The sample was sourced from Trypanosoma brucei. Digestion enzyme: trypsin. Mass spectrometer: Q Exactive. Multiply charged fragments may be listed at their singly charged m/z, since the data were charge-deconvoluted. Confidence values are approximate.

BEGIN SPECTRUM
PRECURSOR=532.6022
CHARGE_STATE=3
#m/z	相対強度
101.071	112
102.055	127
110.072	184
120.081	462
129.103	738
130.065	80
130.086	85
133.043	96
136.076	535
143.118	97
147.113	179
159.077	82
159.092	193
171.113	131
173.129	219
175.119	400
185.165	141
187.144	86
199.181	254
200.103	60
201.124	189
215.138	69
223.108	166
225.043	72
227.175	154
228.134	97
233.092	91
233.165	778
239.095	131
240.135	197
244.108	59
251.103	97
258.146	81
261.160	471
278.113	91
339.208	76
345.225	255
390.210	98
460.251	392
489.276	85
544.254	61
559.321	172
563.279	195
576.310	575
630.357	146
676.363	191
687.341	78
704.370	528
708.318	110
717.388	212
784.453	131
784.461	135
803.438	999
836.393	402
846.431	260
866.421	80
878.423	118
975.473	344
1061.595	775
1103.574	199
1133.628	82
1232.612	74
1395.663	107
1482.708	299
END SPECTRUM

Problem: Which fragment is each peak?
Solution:
mz,ion
102.055,imm(E)
136.076,imm(Y)
173.129,a2
175.119,y1
201.124,b2
240.135,internal SAV-H2O
258.146,internal SAV
345.225,y3
460.251,y4
559.321,y5
630.357,y6
717.388,y7
846.431,y8
975.473,y9
1103.574,y10
1232.612,y11
1482.708,y13

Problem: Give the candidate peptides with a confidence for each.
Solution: ISYEKEESAVDAVR - 0.99

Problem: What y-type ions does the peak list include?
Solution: y1, y3, y4, y5, y6, y7, y8, y9, y10, y11 and y13.